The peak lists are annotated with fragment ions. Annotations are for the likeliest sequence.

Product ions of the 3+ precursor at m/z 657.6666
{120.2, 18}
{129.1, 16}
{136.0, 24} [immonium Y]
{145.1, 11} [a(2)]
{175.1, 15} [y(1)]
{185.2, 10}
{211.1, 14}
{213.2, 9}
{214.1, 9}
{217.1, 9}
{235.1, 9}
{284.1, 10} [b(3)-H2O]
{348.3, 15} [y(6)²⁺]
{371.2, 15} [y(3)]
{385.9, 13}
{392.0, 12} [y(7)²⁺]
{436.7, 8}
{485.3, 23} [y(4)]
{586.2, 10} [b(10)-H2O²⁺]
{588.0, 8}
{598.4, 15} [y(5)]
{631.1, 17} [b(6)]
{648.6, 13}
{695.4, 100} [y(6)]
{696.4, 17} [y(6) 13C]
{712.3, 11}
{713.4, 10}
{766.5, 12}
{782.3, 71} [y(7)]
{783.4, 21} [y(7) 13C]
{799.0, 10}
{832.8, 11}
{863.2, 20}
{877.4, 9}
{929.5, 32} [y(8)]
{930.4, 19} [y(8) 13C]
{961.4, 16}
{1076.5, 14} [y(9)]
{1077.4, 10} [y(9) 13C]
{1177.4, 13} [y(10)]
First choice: ATETDIYTFFSPLNPVR
Confidence in the match: confident, 99%
Modifications: none | Molecular formula: C91H135N21O28 | Monoisotopic mass: 1969.9785 Da | Precursor mass error: -0.3 ppm | Matched intensity: 66% | Precursor neutral mass: 1969.978 Da | Order not shown by the fragments: A1-I6, P15-V16

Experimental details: The sample was taken from Xenopus laevis. Sample conditions: material: egg extract; extract: biotinylated H3.3 N-terminal tail peptide pull-down, streptavidin beads. For digestion, trypsin was used. Precursors were fragmented using HCD; instrument: Orbitrap Fusion. Fragments were measured at unit resolution, so match them within 0.5 m/z.